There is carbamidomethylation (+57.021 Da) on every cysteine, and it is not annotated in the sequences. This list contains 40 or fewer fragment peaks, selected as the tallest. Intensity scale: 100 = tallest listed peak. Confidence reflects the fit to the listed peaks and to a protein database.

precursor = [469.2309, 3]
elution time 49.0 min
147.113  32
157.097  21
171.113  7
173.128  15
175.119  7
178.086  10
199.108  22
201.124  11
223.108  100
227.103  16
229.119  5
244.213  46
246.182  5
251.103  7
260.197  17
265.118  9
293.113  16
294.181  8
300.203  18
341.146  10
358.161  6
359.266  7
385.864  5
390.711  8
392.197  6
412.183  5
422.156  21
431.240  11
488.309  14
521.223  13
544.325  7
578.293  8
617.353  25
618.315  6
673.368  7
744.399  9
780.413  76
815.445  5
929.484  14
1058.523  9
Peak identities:
- 147.11: y1
- 294.18: y2
- 431.24: y3
- 544.33: y4
- 673.37: y5
- 744.40: y6
- 815.45: y7
- 929.48: y8
- 1058.52: y9
- 578.29: y10++
- 385.86: y10+++
- 251.10: b2
- 223.11: a2
- 341.15: PEN internal
- 412.18: PENA internal
Possible identities:
1) SYPENAAELHFK: 0.99
Mods: none
Molecular formula: C64H92N16O20
Calculated monoisotopic mass: 1404.6674 Da
Bonds covered: 10 of 11
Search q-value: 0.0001
Taxon: Entamoeba histolytica
Residues whose order the peaks leave open: S1-Y2

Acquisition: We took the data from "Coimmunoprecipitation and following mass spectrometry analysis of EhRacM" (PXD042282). Taxon: Entamoeba histolytica HM-1:IMSS. Recorded for this sample: strain: HM-1:IMSS; material: trophozoites; genotype: HA-EhRacM overexpression; treatment: DSP crosslinking; medium: BIS medium; extract: anti-HA co-immunoprecipitation eluate. Digested with trypsin. The mass spectrometer used for acquisition was Orbitrap Fusion Lumos.